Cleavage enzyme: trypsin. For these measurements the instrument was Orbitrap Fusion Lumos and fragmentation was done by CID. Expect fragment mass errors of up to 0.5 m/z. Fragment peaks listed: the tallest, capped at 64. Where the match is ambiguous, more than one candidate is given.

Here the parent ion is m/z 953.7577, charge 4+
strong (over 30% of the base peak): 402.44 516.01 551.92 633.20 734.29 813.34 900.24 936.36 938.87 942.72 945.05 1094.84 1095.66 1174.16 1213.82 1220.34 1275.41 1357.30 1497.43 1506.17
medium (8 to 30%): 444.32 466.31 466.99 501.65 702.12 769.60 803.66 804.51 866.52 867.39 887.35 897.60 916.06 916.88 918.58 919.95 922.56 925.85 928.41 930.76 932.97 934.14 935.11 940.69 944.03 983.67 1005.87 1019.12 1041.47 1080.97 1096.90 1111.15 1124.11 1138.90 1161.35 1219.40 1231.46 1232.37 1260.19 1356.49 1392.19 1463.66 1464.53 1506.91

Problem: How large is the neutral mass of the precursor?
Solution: 3811.002 Da, where the mass equals 4 times (m/z − 1.00728).

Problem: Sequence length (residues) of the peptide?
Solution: It has 30 residues.

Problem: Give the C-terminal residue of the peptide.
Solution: Arginine (R)

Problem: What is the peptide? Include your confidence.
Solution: (tmt)-TK(tmt)DQVAYSDASPFLVLSEASLEDLNSRLER (confidence 0.99)

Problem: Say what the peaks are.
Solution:
mz,ion
402.44,b3^2
444.32,y7^2
466.31,b4^2
516.01,b5^2
633.20,b7^2
702.12,y12^2
734.29,b9^2
769.60,b10^2
803.66,b3
813.34,b11^2
866.52,y15^2
887.35,y7
916.06,y16^2
928.41,y25^3
1041.47,b15^2
1094.84,y19^2
1161.35,y29^3
1231.46,y22^2
1356.49,y24^2
1392.19,y25^2
1463.66,b23^2